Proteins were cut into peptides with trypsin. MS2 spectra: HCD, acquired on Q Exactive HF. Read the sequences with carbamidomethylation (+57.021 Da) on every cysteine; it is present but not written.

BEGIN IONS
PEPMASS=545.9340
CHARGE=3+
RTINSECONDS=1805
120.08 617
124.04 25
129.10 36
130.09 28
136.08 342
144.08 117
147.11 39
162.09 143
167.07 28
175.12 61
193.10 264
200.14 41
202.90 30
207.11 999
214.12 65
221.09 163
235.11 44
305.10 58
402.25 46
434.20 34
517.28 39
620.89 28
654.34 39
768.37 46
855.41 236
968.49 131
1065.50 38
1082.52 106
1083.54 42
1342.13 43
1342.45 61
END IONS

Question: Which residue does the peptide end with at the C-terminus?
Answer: Arginine (R).

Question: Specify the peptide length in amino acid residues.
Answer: Length: 14 residues.

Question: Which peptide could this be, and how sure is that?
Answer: SFGYVNLSNHDNLR (almost certain, 99%)

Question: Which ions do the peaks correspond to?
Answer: imm. F 120.08, imm. Y 136.08, y1 175.12, internal-GY-CO 193.10, a2 207.11, internal-VN 214.12, internal-GY 221.09, b2 235.11, y3 402.25, internal-GYVN 434.20, y4 517.28, y5 654.34, y6 768.37, y7 855.41, y8 968.49, y9-NH3 1065.50, y9 1082.52

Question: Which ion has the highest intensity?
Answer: Assignment for m/z 207.11: a2, i.e. the first 2 residues (SF), charge 1+, minus CO.

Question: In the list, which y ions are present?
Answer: y1, y3, y4, y5, y6, y7, y8 and y9.